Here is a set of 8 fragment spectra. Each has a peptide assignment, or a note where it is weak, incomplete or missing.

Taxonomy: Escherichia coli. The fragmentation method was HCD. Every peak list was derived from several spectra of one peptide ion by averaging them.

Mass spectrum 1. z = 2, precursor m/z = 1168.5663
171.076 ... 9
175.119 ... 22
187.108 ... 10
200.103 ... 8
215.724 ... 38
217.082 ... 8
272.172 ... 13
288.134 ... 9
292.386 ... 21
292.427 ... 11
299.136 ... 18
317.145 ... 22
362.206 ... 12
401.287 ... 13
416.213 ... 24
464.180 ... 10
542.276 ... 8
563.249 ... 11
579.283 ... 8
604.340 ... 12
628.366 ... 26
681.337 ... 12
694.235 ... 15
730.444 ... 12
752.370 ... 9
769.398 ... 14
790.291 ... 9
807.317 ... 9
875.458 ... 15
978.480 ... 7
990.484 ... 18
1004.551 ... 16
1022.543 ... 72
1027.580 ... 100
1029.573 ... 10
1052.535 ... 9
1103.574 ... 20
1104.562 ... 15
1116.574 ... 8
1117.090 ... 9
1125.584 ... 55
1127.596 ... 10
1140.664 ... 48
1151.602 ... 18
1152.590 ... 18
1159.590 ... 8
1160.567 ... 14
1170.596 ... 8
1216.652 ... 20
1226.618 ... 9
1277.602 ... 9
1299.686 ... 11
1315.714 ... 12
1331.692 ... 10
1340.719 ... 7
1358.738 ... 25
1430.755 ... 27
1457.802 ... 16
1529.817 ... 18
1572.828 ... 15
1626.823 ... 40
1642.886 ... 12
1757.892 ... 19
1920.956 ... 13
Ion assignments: 362.21 (y4) | 604.34 (y6) | 875.46 (y9) | 990.48 (y10) | 1103.57 (y11) | 1216.65 (y12) | 1315.71 (y13) | 1430.76 (y14) | 1529.82 (y15) | 1642.89 (y16) | 694.24 (b6) | 807.32 (b7) | 187.11 (y2-17) | 790.29 (b7-17) | 217.08 (a2) | 1104.56 (y11+i)
Proposed sequence: DEDGNYLVDVILDEAANKGTGK - probable

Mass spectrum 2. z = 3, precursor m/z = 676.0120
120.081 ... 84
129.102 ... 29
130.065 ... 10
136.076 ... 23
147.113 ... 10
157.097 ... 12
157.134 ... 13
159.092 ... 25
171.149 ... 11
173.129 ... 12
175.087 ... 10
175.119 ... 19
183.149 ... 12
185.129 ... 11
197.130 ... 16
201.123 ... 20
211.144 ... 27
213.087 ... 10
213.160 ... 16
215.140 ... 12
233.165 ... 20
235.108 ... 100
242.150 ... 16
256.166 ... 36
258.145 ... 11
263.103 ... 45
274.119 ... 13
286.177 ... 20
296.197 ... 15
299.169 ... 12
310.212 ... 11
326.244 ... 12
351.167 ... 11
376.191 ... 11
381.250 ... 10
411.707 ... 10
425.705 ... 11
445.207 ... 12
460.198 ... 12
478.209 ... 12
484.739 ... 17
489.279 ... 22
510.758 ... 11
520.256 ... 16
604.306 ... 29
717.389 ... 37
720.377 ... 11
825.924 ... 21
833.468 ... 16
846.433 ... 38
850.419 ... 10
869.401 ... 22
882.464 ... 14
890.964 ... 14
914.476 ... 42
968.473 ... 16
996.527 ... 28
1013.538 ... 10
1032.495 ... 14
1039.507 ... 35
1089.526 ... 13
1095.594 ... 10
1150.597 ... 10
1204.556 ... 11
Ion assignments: 147.11 (y1) | 914.48 (y7) | 1013.54 (y8) | 1150.60 (y9) | 825.92 (y14^2) | 882.46 (y15^2) | 263.10 (b2) | 376.19 (b3) | 129.10 (y1-18) | 258.15 (y2-17) | 996.53 (y8-17) | 235.11 (a2) | 299.17 (internal GLQ) | 120.08 (F immonium) | 136.08 (Y immonium)
Proposed sequence: DFLGLQMAHVPEHYLQK - probable

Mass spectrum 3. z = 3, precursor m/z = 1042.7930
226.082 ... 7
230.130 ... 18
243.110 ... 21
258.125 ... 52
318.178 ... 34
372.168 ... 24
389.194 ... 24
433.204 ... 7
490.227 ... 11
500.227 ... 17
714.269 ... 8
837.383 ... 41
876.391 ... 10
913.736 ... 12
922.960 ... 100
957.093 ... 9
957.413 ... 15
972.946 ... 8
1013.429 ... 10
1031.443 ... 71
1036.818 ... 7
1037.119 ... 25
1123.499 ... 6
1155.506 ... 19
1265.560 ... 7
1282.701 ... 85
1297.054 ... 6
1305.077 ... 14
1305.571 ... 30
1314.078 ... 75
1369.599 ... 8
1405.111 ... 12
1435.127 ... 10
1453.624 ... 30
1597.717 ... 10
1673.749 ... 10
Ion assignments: 318.18 (y3) | 433.20 (y4) | 490.23 (y5) | 1031.44 (y11) | 1673.75 (y17) | 837.38 (y17^2) | 972.95 (y19^2) | 1265.56 (y25^2) | 1314.08 (y26^2) | 1435.13 (y28^2) | 957.09 (y28^3) | 258.13 (b2) | 372.17 (b3) | 500.23 (b4) | 1453.62 (b13) | 1405.11 (b27^2) | 1013.43 (y11-18) | 1305.08 (y26-18^2) | 1305.57 (y26-17^2) | 1369.60 (y27-17^2) | 230.13 (a2) | 1037.12 (precursor-17^3) | 243.11 (internal NQ) | 957.41 (y28^3+i)
Proposed sequence: AWNQPGNNGQDRDPWGSSKPGGNSEGN(+0.98)GNK - probable

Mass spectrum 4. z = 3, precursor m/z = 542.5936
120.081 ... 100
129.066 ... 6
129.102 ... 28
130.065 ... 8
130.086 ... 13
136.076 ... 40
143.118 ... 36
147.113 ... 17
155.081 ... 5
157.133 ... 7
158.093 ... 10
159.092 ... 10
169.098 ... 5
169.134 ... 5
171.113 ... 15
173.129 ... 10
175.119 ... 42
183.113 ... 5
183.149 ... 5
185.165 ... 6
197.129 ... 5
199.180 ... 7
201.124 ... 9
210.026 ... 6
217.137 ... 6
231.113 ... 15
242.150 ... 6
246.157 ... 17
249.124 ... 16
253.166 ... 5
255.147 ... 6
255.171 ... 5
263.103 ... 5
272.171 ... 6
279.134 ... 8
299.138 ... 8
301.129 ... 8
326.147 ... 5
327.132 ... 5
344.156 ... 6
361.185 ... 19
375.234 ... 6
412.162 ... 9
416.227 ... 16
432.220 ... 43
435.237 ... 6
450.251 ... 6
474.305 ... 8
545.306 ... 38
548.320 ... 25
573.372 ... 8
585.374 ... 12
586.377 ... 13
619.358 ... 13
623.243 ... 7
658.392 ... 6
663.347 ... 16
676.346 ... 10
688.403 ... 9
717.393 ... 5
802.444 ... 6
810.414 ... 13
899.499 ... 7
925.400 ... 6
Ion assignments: 175.12 (y1) | 361.19 (y3) | 432.22 (y4) | 545.31 (y5) | 658.39 (y6) | 171.11 (b2) | 242.15 (b3) | 158.09 (y1-17) | 344.16 (y3-17) | 143.12 (a2) | 120.08 (F immonium)
Proposed sequence: AVAFMM(+15.99)DDALLAGER - possible / AVAFM(+15.99)MDDALLAGER - possible

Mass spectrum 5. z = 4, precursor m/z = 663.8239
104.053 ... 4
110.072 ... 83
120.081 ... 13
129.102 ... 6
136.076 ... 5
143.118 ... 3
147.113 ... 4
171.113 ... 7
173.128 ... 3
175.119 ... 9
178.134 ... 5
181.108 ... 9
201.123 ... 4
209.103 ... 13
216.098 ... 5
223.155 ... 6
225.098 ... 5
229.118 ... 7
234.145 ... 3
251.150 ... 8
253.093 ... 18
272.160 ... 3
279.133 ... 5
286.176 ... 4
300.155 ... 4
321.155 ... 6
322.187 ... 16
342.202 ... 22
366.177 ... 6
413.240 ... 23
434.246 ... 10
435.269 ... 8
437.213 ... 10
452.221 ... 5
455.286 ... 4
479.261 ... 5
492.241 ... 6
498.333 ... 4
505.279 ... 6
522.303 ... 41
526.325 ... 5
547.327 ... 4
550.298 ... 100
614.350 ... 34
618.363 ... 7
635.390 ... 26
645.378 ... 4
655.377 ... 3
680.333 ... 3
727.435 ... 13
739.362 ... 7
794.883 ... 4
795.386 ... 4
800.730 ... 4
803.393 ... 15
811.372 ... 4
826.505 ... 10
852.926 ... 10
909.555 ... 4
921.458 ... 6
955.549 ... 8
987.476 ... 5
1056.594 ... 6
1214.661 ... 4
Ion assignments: 175.12 (y1) | 492.24 (y4) | 739.36 (y12^2) | 803.39 (y13^2) | 852.93 (y14^2) | 921.46 (y15^2) | 800.73 (y20^3) | 253.09 (b2) | 680.33 (b6) | 811.37 (b7) | 794.88 (y13-17^2) | 225.10 (a2) | 366.18 (internal HID) | 452.22 (internal HTNV) | 104.05 (M immonium) | 110.07 (H immonium) | 120.08 (F immonium) | 136.08 (Y immonium) | 795.39 (y13-17^2+i)
Proposed sequence: DHTNVLMHVQGYFRPHIDSTER - probable

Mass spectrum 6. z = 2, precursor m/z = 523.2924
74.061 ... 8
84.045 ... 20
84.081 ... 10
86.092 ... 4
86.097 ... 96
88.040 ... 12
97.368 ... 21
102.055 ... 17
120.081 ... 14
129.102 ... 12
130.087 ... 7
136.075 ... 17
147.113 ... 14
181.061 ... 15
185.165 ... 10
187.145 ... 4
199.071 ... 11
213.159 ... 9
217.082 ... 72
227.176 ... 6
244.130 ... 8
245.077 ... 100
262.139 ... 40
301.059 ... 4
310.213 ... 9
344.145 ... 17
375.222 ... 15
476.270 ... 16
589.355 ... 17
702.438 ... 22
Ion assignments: 147.11 (y1) | 262.14 (y2) | 375.22 (y3) | 476.27 (y4) | 589.36 (y5) | 702.44 (y6) | 245.08 (b2) | 344.15 (b3) | 129.10 (y1-18) | 130.09 (y1-17) | 244.13 (y2-18) | 88.04 (a1) | 217.08 (a2) | 185.17 (internal VI-28) | 213.16 (internal VI) | 227.18 (internal IL) | 74.06 (T immonium) | 84.05 (E-18 immonium) | 84.08 (K-17 immonium) | 86.10 (L/I immonium) | 102.06 (E immonium)
Proposed sequence: DEVILTLN(+0.98)K - confident

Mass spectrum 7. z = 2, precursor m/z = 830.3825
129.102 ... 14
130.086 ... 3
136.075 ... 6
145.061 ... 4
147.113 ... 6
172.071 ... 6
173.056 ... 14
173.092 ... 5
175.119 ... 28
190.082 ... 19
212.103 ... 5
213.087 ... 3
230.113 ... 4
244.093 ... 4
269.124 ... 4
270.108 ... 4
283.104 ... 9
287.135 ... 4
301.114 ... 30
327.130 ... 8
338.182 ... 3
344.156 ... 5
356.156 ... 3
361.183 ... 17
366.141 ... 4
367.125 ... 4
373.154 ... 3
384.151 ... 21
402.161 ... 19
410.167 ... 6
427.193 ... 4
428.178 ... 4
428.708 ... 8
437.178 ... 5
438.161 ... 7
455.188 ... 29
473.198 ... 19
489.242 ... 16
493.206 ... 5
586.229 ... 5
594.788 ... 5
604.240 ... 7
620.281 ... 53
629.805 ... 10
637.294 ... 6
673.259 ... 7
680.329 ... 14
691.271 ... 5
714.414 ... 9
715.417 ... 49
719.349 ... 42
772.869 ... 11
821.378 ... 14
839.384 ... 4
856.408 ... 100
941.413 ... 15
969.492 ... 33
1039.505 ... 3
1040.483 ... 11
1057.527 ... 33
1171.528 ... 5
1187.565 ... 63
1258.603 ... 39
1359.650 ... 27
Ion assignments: 175.12 (y1) | 361.18 (y3) | 489.24 (y4) | 620.28 (y5) | 719.35 (y6) | 856.41 (y7) | 428.71 (y7^2) | 969.49 (y8) | 1187.57 (y10) | 1258.60 (y11) | 629.81 (y11^2) | 1359.65 (y12) | 680.33 (y12^2) | 772.87 (y14^2) | 173.06 (b2) | 301.11 (b3) | 402.16 (b4) | 473.20 (b5) | 604.24 (b6) | 691.27 (b7) | 941.41 (b9) | 1040.48 (b10) | 1171.53 (b11) | 287.14 (y2-17) | 344.16 (y3-17) | 839.38 (y7-17) | 1039.51 (y9-17) | 283.10 (b3-18) | 384.15 (b4-18) | 455.19 (b5-18) | 586.23 (b6-18) | 673.26 (b7-18) | 145.06 (a2) | 821.38 (precursor-18^2) | 173.09 (internal TA) | 212.10 (internal QT-18) | 230.11 (internal QT) | 338.18 (internal SIH)
Proposed sequence: DGQTAMSIHVMQGER - confident

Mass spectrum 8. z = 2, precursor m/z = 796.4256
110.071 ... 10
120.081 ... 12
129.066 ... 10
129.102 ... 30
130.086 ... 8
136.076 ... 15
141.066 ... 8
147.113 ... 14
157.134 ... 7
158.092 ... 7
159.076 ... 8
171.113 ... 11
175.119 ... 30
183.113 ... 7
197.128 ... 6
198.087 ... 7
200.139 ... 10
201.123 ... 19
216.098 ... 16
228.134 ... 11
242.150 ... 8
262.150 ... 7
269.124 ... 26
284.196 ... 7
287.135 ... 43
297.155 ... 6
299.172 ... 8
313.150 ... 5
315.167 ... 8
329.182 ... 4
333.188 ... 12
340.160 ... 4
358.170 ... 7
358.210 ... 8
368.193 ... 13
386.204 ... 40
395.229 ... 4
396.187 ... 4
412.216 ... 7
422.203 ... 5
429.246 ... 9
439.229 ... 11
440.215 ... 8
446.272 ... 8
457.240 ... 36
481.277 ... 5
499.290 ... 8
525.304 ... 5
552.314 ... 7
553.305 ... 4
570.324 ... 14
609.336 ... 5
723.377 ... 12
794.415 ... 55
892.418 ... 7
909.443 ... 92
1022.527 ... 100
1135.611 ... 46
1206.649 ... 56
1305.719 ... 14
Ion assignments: 175.12 (y1) | 262.15 (y2) | 333.19 (y3) | 446.27 (y4) | 609.34 (y5) | 723.38 (y6) | 794.42 (y7) | 909.44 (y8) | 1022.53 (y9) | 1135.61 (y10) | 1206.65 (y11) | 1305.72 (y12) | 159.08 (b2) | 287.14 (b3) | 386.20 (b4) | 457.24 (b5) | 570.32 (b6) | 158.09 (y1-17) | 429.25 (y4-17) | 892.42 (y8-17) | 141.07 (b2-18) | 269.12 (b3-18) | 368.19 (b4-18) | 439.23 (b5-18) | 440.22 (b5-17) | 552.31 (b6-18) | 358.21 (a4) | 171.11 (internal VA) | 198.09 (internal SQ-18) | 200.14 (internal QV-28) | 216.10 (internal SQ) | 228.13 (internal QV) | 284.20 (internal VAI) | 297.16 (internal SQV-18) | 299.17 (internal QVA) | 315.17 (internal SQV) | 136.08 (Y immonium)
Proposed sequence: ASQVAILN(+0.98)ANYIASR - confident